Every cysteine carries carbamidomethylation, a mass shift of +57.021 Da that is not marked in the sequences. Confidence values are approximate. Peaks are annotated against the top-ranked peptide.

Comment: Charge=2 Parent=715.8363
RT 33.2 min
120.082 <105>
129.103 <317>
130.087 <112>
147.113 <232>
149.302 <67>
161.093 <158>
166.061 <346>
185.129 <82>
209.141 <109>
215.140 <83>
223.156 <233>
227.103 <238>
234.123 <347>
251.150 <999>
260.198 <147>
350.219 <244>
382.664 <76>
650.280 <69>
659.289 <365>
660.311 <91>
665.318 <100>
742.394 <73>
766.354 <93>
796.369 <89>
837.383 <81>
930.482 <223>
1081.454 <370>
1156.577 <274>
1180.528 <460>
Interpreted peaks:
147.11,y1 +K
260.20,y2 +I
766.35,y6
837.38,y7 +A
1081.45,y9 +DE
1180.53,y10 +V
659.29,y11^2+ +H
251.15,b2 +LH
350.22,b3 +V
665.32,b6 +DEA
796.37,b7 +M
129.10,y1-18
130.09,y1-17
650.28,y11-18^2+
223.16,a2
Sequence: LHVDEAMMDEIK
Confidence: secure
Modified residues: none | Formula: C60H99N15O21S2 | Bond coverage: 8 of 11 | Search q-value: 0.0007 | Species: Escherichia coli | Neutral mass: 1429.658 Da | Residues the ladder does not order: D4-E5, M8-E10

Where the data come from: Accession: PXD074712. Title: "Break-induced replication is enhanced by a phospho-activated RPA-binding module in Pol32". Species listed for the study: Escherichia coli and Saccharomyces cerevisiae. Trx-Pol32 RBM kinase reactions were reduced with TCEP, alkylated with iodoacetamide, desalted, digested with trypsin, cleaned up on C18, with optional TiO2 phosphopeptide enrichment. nanoLC on PepMap Neo C18, Orbitrap Exploris 480 with FAIMS, DDA HCD. Conditions of this sample: material: recombinant Trx-Pol32 RBM (aa 248-264) fusion protein expressed in E. coli; treatment: in vitro kinase reaction with TAP-tagged Rim11. The protease used was trypsin. Mass spectrometer Orbitrap Exploris 480, fragmentation HCD.